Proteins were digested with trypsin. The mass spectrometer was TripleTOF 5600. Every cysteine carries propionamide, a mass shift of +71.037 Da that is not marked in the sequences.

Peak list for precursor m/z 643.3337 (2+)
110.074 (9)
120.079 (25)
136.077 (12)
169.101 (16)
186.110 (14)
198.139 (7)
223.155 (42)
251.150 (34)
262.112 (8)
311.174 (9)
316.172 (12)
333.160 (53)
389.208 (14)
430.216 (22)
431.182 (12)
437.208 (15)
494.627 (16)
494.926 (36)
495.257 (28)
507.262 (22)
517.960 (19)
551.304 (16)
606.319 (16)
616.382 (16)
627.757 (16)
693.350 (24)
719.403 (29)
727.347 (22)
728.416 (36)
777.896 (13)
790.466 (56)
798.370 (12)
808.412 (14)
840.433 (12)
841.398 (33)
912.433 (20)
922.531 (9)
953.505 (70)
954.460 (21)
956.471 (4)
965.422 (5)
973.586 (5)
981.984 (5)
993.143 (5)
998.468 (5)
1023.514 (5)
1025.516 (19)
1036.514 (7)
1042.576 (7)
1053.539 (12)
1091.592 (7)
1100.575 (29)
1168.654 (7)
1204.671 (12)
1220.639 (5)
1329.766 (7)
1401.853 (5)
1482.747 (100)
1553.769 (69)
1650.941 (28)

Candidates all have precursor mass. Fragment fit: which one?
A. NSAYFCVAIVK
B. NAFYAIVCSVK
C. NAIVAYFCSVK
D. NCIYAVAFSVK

B
Count the b and y ions that match: 0 for A, 6 for B, 2 for C and 0 for D.

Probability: 99%
Peak assignments: 953.505 (y8+), 333.160 (b3+), 719.403 (y6+), 1100.575 (y9+), 495.257 (int. FYAI), 120.079 (imm F), 507.262 (y4+), 606.319 (y5+), 136.077 (imm Y)